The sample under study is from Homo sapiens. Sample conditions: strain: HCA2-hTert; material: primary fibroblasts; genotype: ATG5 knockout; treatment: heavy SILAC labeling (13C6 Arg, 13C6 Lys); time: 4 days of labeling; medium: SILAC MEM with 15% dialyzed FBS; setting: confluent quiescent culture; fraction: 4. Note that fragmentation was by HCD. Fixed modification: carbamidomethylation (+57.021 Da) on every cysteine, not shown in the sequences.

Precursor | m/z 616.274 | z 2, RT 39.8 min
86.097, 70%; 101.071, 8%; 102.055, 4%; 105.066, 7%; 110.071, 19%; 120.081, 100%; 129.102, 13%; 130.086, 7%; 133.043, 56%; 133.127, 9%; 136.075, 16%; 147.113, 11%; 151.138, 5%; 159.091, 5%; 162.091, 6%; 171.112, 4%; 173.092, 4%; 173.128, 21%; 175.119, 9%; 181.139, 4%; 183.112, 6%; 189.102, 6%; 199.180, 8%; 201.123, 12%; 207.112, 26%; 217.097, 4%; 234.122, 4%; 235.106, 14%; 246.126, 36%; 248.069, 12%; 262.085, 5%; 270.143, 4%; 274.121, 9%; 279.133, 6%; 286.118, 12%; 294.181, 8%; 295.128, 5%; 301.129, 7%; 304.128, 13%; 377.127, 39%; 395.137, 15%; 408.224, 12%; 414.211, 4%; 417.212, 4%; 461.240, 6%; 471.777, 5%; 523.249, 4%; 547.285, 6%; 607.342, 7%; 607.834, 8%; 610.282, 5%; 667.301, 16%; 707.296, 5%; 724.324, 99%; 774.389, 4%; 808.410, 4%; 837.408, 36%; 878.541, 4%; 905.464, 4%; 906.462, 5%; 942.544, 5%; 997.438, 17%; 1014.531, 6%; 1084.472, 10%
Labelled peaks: 147.113 [y1 +K], 294.181 [y2 +F], 408.224 [y3 +N], 523.249 [y4 +D], 610.282 [y5 +S], 667.301 [y6 +G], 724.324 [y7 +G], 837.408 [y8 +L], 997.438 [y9 +C], 1084.472 [y10 +S], 235.106 [b2 +FS], 395.137 [b3 +C], 129.102 [y1-H2O], 130.086 [y1-NH3], 707.296 [y7-NH3], 217.097 [b2-H2O], 377.127 [b3-H2O], 207.112 [a2], 171.112 [LG internal], 246.126 [CL-CO internal], 248.069 [SC internal], 274.121 [CL internal], 86.097 [immonium L/I], 120.081 [immonium F], 133.043 [immonium C(cam)]
ID: FSCLGGSDNFK
How sure: 99%
Modified residues: only the fixed ones; Elemental formula: C53H78N14O18S; Cleavages seen: 10 of 10; Organism: Homo sapiens; Neutral mass: 1230.533 Da